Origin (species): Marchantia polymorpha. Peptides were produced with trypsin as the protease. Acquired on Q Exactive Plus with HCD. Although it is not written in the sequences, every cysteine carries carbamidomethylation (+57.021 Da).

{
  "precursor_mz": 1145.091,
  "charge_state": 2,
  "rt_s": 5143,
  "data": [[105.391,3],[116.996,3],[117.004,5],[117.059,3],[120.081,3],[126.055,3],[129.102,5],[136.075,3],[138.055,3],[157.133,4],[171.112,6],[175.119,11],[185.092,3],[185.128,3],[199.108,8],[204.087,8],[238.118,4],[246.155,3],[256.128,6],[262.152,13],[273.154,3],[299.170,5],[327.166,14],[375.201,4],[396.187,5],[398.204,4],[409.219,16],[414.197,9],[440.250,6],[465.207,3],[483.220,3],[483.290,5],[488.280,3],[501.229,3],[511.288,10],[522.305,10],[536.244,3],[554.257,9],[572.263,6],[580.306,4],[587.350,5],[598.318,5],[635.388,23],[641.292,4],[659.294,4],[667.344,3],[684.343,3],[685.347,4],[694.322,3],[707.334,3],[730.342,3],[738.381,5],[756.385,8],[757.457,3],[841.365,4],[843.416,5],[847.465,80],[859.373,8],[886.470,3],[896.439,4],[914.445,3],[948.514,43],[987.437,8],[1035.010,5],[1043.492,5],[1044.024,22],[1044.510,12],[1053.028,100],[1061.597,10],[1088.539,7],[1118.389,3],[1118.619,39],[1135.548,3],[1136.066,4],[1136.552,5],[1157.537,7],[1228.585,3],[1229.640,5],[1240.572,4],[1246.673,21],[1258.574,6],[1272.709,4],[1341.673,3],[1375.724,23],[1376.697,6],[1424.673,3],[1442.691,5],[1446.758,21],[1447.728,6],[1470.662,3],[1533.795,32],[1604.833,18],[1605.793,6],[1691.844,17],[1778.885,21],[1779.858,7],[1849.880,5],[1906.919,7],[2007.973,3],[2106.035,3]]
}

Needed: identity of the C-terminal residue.
The residue is arginine (R).

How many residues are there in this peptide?
The peptide has 23 residues.

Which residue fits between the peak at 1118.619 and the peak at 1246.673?
Between the peaks lies a gap of 128.054, matching glutamine (Q), for which the residue mass is 128.059.

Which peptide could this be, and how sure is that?
LAPTGASSASAEQGLTPDLLFSR
Confidence in the match: 99%

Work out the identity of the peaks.
imm. F (120.081), a2+ (157.133), internal GL (171.112), y1+ (175.119), b2+ (185.128), internal PT (199.108), internal PTG-H2O (238.118), internal PTG (256.128), y2+ (262.152), internal QGL (299.170), internal APTG (327.166), y3+ (409.219), internal PTGAS (414.197), b5+ (440.250), a6+ (483.290), internal PTGASS (501.229), b6+ (511.288), y4+ (522.305), b7-H2O+ (580.306), b7+ (598.318), y5+ (635.388), b8-H2O+ (667.344), b8+ (685.347), b9-H2O+ (738.381), b9+ (756.385), b10+ (843.416), y7+ (847.465), b11-H2O+ (896.439), b11+ (914.445), y8+ (948.514), b12+ (1043.492), y21-H2O++ (1044.024), y21-NH3++ (1044.510), y21++ (1053.028), y9+ (1061.597), y22++ (1088.539), y10+ (1118.619), precursor-H2O++ (1136.066), b14+ (1228.585), y11-NH3+ (1229.640), y11+ (1246.673), b15+ (1341.673), y12+ (1375.724), b16-H2O+ (1424.673), b16+ (1442.691), y13+ (1446.758), y14+ (1533.795), y15+ (1604.833), y16+ (1691.844), y17+ (1778.885), y19+ (1906.919), y20+ (2007.973)

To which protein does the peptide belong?
L-lactate dehydrogenase (AXG93_4284s1060, A0A176VUI1), residues 82 to 104; it is shared, with other genes numbering 1.

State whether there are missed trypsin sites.
None present.